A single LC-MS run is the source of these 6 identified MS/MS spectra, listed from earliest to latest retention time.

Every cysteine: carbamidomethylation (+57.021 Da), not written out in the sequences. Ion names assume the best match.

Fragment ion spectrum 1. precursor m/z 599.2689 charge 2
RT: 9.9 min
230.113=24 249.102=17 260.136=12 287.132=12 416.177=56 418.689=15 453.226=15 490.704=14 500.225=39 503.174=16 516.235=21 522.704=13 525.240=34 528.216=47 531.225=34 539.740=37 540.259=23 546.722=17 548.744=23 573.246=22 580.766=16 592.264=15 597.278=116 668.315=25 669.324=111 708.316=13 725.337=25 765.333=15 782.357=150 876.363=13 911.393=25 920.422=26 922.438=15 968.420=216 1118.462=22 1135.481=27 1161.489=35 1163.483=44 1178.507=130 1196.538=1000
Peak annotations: 968.420 = y9 | 782.357 = y7 | 597.278 = y5 | 416.177 = b4 | 539.740 = y10-H2O(2+) | 911.393 = y8 | 725.337 = y6 | 230.113 = b2 | 540.259 = y4 | 548.744 = y10(2+) | 453.226 = y3 | 765.333 = y7-NH3 | 708.316 = y6-NH3 | 287.132 = b3
Rank 1: TQGEGQGSMFR
How sure: very strong, 99%
Theoretical neutral mass: 1196.5244 Da
Mass error: -1.0 ppm
Bonds covered: 8 of 10
Protein: Transcription initiation factor TFIID subunit 11 (TAF11, Q04226)
Protein positions: 336-346
Neutral mass: 1196.523 Da

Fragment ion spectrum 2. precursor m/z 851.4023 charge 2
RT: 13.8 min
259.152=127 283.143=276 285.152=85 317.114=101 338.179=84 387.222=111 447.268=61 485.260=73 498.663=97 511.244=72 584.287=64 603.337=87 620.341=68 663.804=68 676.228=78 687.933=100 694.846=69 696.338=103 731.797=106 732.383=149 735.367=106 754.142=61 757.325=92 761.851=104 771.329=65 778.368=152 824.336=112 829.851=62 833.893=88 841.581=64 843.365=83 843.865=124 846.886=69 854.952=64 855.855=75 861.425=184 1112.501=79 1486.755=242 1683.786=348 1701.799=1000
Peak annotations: 1701.799 = parent | 283.143 = a2 | 861.425 = y7 | 732.383 = y6 | 824.336 = b7-NH3 | 696.338 = y12(2+) | 603.337 = y5
Rank 1: FYTDSNLEETNLQK
How sure: strong, 90%
Theoretical neutral mass: 1700.7893 Da
Mass error: +0.4 ppm
Bonds covered: 4 of 13
Protein: E3 ubiquitin-protein ligase RMD5 (RMD5, Q12508)
Protein positions: 15-28
Neutral mass: 1700.790 Da

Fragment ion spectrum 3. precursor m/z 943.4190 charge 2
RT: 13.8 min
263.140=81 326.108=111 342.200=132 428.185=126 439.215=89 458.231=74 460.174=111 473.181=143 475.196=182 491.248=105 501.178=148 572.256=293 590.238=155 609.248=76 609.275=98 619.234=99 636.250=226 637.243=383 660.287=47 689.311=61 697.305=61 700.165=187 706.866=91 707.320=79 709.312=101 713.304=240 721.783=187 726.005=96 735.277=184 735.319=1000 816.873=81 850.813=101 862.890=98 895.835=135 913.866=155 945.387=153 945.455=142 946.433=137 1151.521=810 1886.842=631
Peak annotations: 735.319 = b6 | 1151.521 = y9 | 713.304 = PTQQEE internal | 636.250 = b5 | 342.200 = ELV internal | 439.215 = y3 | 707.320 = a6 | 697.305 = y5
Rank 1: YDDELVPTQQEEEYK
How sure: strong, 90%
Theoretical neutral mass: 1884.8265 Da
Mass error: -1.6 ppm
Bonds covered: 4 of 14
Protein: Squalene synthase ERG9 (ERG9, P29704)
Protein positions: 406-420
Neutral mass: 1884.823 Da

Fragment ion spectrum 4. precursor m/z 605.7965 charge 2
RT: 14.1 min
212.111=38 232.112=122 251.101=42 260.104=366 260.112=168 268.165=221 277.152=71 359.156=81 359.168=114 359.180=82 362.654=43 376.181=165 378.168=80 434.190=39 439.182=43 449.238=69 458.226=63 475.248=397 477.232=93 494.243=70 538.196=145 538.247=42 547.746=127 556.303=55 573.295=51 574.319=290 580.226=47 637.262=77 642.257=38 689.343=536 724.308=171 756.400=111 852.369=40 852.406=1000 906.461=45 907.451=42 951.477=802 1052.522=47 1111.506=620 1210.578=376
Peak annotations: 852.406 = y7 | 951.477 = y8 | 1111.506 = y9 | 689.343 = y6 | 475.248 = y4 | 1210.578 = parent | 260.104 = b2 | 574.319 = y5 | 376.181 = y3 | 538.196 = CVYD internal | 547.746 = y9-NH3(2+) | 232.112 = a2 | 477.232 = VYDV internal | 359.156 = y3-NH3 | 637.262 = b5 | 458.226 = y4-NH3 | 556.303 = y5-H2O
Rank 1: VCVYDVVNDK
How sure: strong, 90%
Theoretical neutral mass: 1209.5700 Da
Mass error: +7.0 ppm
Bonds covered: 7 of 9
Protein: Putative lipase ATG15 (ATG15, P25641)
Protein positions: 417-426
Neutral mass: 1209.578 Da

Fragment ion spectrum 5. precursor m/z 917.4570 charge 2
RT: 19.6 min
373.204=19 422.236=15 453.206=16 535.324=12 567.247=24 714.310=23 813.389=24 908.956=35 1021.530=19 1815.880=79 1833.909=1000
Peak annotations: 1833.909 = parent | 908.956 = parent-NH3(2+) | 567.247 = b5 | 813.389 = b7 | 714.310 = b6 | 1021.530 = y9 | 453.206 = b4 | 422.236 = y3 | 535.324 = y4
Rank 1: HSLDNFVAQATDLQFK
How sure: strong, 90%
Theoretical neutral mass: 1832.9057 Da
Mass error: -3.4 ppm
Bonds covered: 6 of 15
Protein: Protein SSO1 (SSO1, P32867)
Protein positions: 78-93
Neutral mass: 1832.899 Da

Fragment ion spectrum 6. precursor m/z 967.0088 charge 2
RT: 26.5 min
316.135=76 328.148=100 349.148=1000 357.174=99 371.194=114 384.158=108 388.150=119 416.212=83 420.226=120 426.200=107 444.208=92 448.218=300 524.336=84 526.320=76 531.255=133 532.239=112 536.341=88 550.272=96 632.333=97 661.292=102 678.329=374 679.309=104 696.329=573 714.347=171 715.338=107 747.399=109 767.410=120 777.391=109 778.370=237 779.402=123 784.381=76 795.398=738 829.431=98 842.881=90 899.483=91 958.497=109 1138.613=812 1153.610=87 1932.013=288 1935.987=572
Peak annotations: 349.148 = b3 | 1138.613 = y9 | 795.398 = b7 | 696.329 = b6 | 678.329 = b6-H2O | 448.218 = b4 | 778.370 = b7-NH3 | 714.347 = y5 | 531.255 = b5-H2O | 420.226 = a4 | 767.410 = a7 | 532.239 = b5-NH3 | 777.391 = b7-H2O | 958.497 = parent-NH3(2+) | 679.309 = b6-NH3
Rank 1: YNAVTFVPTLLYEQFK
How sure: strong, 90%
Theoretical neutral mass: 1932.0033 Da
Mass error: -0.1 ppm
Bonds covered: 5 of 15
Protein: Phospholipid-transporting ATPase NEO1 (NEO1, P40527)
Protein positions: 180-195
Neutral mass: 1932.003 Da

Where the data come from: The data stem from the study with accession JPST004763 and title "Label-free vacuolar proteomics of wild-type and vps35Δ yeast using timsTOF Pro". This one is from Saccharomyces cerevisiae. Vacuoles were isolated from wild-type and vps35 deletion Saccharomyces cerevisiae grown to stationary phase and analysed by label-free proteomics. The aim was to identify retromer cargoes that accumulate in vacuoles when the retromer subunit Vps35 is missing. Conditions of this sample: strain: BY4741; material: isolated vacuoles; genotype: vps35 deletion; time: stationary phase. The proteins underwent trypsin digestion. Acquisition was done on timsTOF Pro.